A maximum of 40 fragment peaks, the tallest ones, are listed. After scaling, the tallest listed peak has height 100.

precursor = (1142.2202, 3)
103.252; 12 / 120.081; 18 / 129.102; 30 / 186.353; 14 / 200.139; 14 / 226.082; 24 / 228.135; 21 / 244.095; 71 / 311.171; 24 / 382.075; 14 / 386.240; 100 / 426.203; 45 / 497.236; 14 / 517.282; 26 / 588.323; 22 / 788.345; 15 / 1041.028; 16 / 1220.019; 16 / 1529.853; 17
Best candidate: ENISAFGGDPDNVTVFGESAGGM(+15.99)SIAALLAMPAAK
Posterior probability: 60%
Close rivals: none in contention
Measured neutral mass: 3423.639 Da
Fragment ions: 386.240 [y4]; 244.095 [b2]; 426.203 [b4-18]; 129.102 [y1-18]; 517.282 [y5]; 226.082 [b2-18]; 588.323 [y6]; 228.135 [int. NI]; 120.081 [immonium F]; 497.236 [b5-18]; 200.139 [y2-18]

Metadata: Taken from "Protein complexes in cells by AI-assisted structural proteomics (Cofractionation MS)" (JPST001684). The specimen is from Bacillus subtilis subsp. subtilis str. 168. Recorded for this sample: strain: 168. The sample was digested using trypsin. The spectra were recorded on Q Exactive.